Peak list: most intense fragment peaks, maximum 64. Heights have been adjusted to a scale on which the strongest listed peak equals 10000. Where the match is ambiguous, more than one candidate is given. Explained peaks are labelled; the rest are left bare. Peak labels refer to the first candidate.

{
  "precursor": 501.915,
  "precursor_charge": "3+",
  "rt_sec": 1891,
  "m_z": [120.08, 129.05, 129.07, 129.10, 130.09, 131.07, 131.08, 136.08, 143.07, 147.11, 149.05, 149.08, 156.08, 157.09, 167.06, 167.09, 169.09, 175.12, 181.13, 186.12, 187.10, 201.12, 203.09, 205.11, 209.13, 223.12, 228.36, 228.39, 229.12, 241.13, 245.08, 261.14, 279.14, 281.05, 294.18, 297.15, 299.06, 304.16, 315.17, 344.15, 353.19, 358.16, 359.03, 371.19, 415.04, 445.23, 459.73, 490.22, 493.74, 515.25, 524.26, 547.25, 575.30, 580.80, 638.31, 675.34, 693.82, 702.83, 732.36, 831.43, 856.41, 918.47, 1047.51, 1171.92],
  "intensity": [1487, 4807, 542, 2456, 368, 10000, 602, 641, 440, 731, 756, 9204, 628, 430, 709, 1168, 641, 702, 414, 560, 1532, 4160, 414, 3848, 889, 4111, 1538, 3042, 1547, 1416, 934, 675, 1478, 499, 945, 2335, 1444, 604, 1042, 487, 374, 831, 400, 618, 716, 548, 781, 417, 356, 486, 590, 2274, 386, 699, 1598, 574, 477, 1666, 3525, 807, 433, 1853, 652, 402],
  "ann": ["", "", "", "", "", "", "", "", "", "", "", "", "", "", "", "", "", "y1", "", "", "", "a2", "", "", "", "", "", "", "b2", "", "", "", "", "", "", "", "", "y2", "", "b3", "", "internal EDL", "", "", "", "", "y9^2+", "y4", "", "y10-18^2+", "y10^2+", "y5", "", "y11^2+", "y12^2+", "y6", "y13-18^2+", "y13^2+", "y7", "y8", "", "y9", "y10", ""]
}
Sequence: VEDLESVGKGGEER
Match probability: 99%
Modifications: none
Formula: C61H102N18O26
Monoisotopic mass: 1502.7213 Da
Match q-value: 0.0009
Measured neutral mass: 1502.723 Da
Peptide ends: one end was not made by the enzyme
Order taken from the database: G11-E12

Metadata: The study covers Homo sapiens and Mus musculus. Lysates of differentiated neurons immunoprecipitated with antibody-coupled magnetic beads (ORF1p or IgG), on-bead trypsin/LysC digestion, C18 StageTip cleanup; nanoLC C18 50 cm, Orbitrap Exploris 480, DDA (LUHMES) or DIA (MN9D). Experimental condition: material: differentiated dopaminergic neurons. Digestion enzyme: trypsin. Mass spectrometer: Orbitrap Exploris 480. Fragmentation method: HCD.